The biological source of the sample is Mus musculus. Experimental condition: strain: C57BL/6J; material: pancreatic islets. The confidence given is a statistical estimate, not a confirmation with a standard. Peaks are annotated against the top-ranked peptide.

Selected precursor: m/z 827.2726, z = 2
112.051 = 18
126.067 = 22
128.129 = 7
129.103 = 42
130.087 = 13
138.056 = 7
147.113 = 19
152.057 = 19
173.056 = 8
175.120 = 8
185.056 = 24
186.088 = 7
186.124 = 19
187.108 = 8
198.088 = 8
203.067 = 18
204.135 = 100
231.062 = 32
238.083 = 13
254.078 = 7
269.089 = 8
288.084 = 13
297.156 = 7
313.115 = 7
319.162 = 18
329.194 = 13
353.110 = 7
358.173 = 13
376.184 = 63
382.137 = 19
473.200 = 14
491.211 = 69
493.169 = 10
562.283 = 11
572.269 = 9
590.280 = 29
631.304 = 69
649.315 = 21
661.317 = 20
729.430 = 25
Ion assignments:
147.113 y_1 +K
204.135 y_2 +G
319.162 y_3 +D
376.184 y_4 +G
491.211 y_5 +D
590.280 y_6 +V
661.317 y_7 +A
231.062 b_2 +DD
288.084 b_3 +G
129.103 y_1-H2O
130.087 y_1-NH3
186.124 y_2-H2O
187.108 y_2-NH3
358.173 y_4-H2O
473.200 y_5-H2O
572.269 y_6-H2O
203.067 a_2
173.056 int. DG
186.088 int. GQ
Match: DDGQS[Phospho]DS[Phospho]QAVDGDGK (99%)
Molecular formula: C56H90N18O36P2
Monoisotopic mass: 1652.5240 Da
Mass error: +4.0 ppm
Bonds covered: 9 of 14
Protein: Chromogranin-A (Chga, P26339)
Protein positions: 276-290
Protein's organism: Mus musculus
Stretches of unproven order: Q4-Q8